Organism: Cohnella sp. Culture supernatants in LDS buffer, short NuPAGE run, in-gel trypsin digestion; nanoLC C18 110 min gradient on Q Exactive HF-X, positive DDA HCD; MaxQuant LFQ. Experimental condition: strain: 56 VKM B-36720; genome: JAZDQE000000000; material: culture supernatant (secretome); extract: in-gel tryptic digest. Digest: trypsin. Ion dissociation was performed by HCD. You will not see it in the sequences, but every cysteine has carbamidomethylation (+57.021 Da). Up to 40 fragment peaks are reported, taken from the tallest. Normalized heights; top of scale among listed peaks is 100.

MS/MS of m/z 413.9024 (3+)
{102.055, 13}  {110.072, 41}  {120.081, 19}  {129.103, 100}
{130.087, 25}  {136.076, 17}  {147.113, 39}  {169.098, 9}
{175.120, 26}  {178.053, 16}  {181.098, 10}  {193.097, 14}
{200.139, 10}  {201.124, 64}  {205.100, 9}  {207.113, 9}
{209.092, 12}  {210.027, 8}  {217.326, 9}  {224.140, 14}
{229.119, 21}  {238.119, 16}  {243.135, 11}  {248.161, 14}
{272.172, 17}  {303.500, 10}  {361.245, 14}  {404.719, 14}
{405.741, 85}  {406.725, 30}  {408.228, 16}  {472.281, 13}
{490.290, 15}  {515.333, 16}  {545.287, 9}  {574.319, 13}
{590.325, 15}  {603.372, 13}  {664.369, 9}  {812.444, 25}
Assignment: DLAKPAVHFGGK [90%]
Modified residues: none; Formula: C57H90N16O15; Explained intensity: 46%; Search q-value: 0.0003; Protein: Glucose-1-phosphate adenylyltransferase (glgC, A0ABT6TEQ3); Neutral mass: 1238.685 Da
Annotation: y(1) (147.113) | y(4) (408.228) | y(5) (545.287) | y(8) (812.444) | y(8)²⁺ (406.725) | b(2) (229.119) | y(1)-H2O (129.103) | y(1)-NH3 (130.087) | a(2) (201.124) | immonium H (110.072) | immonium F (120.081)